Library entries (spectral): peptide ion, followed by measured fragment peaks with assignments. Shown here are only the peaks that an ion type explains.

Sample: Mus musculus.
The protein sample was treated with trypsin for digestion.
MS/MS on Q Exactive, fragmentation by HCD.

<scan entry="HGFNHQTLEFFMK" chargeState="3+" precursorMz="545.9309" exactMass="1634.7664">
<mz_array>120.081 129.102 130.086 147.113 195.088 278.153 297.131 361.162 402.681 411.686 424.184 425.219 456.198 459.221 468.228 523.743 524.235 532.747 540.257 540.592 565.263 572.290 593.254 606.280 701.327 814.426 915.464</mz_array>
<intensity_array>999 505 392 556 89 227 80 236 249 235 71 221 462 115 66 116 218 480 68 92 121 183 349 71 118 101 304</intensity_array>
<label>"immonium F" "y1-H2O" "y1-NH3" "y1" "b2" "y2" "b5(2+)" "b6(2+)" "b7-H2O(2+)" "b7(2+)" "internal EFF" "y3" "b4" "b8-H2O(2+)" "b8(2+)" "b9-H2O(2+)" "b9-NH3(2+)" "b9(2+)" "precursor-NH3(3+)" "precursor-NH3(3+) iso1" "a5" "y4" "b5" "b10(2+)" "y5" "y6" "y7"</label>
</scan>
ID confidence: 0.99